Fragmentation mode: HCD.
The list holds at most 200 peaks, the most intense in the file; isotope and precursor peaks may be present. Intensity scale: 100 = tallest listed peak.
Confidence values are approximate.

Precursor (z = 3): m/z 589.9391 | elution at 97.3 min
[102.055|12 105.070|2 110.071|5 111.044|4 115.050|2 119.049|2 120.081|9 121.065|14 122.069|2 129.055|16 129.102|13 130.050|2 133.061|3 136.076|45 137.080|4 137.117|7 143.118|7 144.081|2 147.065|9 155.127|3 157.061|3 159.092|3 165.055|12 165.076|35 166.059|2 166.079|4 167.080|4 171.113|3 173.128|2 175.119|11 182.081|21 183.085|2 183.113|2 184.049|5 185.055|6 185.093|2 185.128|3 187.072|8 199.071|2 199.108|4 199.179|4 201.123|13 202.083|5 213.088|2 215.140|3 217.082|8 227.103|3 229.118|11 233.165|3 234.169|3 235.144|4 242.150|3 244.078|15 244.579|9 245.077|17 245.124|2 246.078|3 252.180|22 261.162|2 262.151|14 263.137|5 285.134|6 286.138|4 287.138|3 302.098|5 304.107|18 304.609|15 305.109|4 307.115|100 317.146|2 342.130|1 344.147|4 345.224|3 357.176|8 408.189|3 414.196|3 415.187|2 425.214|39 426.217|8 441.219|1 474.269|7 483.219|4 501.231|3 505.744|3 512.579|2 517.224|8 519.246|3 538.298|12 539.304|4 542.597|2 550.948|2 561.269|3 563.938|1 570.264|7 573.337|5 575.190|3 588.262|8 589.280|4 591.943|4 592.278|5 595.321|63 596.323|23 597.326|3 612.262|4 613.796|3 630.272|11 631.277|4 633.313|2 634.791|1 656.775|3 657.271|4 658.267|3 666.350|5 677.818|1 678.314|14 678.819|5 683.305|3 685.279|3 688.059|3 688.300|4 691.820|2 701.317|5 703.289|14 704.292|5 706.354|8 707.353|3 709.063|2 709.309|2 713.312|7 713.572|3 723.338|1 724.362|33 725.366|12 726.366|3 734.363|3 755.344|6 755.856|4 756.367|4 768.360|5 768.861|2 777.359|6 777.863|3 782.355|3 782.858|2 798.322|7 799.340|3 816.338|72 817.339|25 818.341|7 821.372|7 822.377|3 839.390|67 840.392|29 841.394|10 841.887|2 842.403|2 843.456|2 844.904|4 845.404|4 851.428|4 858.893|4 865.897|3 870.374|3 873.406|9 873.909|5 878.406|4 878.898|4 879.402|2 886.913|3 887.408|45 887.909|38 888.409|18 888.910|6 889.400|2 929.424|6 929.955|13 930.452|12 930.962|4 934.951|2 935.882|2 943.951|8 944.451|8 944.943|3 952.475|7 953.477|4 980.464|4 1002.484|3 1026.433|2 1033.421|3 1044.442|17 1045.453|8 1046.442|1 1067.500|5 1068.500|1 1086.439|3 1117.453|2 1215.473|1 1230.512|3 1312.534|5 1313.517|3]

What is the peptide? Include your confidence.
(carb)-AKNGSEADIDEGLYSR
Conf.: high

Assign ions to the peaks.
102.055 is imm(E); 115.050 is b1; 136.076 is imm(Y); 137.080 is imm(Y) 13C; 175.119 is y1; 245.124 is y2-NH3; 262.151 is y2; 302.098 is internal DEG; 344.147 is internal DID; 408.189 is y3-NH3; 425.214 is y3; 426.217 is y3 13C; 538.298 is y4; 539.304 is y4 13C; 595.321 is y5; 596.323 is y5 13C; 597.326 is y5 13C2; 683.305 is b7-H2O; 701.317 is b7; 706.354 is y6-H2O; 707.353 is y6-H2O 13C; 724.362 is y6; 725.366 is y6 13C; 726.366 is y6 13C2; 821.372 is y7-H2O; 822.377 is y7-H2O 13C; 839.390 is y7; 840.392 is y7 13C; 841.394 is y7 13C2; 842.403 is y7 13C3; 929.424 is b9; 952.475 is y8; 953.477 is y8 13C; 1067.500 is y9; 1068.500 is y9 13C; 1230.512 is b12

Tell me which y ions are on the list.
y1, y2, y3, y4, y5, y6, y7, y8 and y9.

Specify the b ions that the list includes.
b1, b7, b9 and b12.

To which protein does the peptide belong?
Ubiquitin-like modifier-activating enzyme 1 (UBA1, P22314), residues 42 to 57.

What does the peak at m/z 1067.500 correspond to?
The ion y9 accounts for m/z 1067.500: the last 9 residues (DIDEGLYSR), charge 1+.